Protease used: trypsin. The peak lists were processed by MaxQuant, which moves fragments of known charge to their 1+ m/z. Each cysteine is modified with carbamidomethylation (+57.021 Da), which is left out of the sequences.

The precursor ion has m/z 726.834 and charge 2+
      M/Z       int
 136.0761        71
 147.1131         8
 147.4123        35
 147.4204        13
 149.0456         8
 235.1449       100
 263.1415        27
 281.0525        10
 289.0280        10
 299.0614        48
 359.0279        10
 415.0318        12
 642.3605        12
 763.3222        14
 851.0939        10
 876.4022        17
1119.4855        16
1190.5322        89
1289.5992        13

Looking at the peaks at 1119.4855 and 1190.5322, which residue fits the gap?
With a residue mass of 71.0371, alanine (A) matches the gap of 71.0467.

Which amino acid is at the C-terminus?
Lysine, written K.

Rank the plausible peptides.
- YVANELCTHMSK (prob. 99%)

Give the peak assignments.
235.1449  a_2+
1190.5322  y_10+
136.0761  Y immonium
263.1415  b_2+
876.4022  y_7+
1119.4855  y_9+
763.3222  y_6+
1289.5992  y_11+
147.1131  y_1+

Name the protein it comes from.
Proteasome assembly chaperone 2 (LOC113499418, A0A7E5W500, Trichoplusia ni), residues 139 to 150.